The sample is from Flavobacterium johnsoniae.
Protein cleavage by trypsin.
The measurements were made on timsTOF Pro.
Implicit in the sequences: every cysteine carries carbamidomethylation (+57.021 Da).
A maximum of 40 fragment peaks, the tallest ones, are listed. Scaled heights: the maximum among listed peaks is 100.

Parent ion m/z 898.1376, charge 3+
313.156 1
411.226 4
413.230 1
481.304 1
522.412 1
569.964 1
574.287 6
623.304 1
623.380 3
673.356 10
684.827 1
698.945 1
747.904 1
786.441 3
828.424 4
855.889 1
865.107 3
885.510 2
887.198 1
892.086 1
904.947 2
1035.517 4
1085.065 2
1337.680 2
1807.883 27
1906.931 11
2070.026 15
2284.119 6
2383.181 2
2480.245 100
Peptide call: VIPVDVYVPGCPPRPEQIVDGVMR (prob. 90%)
PTMs: only the fixed ones
Chemical formula: C120H194N32O34S2
Backbone bonds with an ion: 6 of 23
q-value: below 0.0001
From protein: NADH-quinone oxidoreductase subunit B (nuoB, A5FKI9)
Position in protein: 131-154
Protein's organism: Flavobacterium johnsoniae
Order not fixed by the main ion series: V1-I2, D5-V6, P9-R24
Identified fragments:
y16: 1807.883
y18: 2070.026
y18²⁺: 1035.517
y20: 2284.119
y21: 2383.181
y22: 2480.245
b6: 623.380
b7: 786.441
b8: 885.510
int(PVDV): 411.226
int(PVDVY): 574.287
int(PVDVYV): 673.356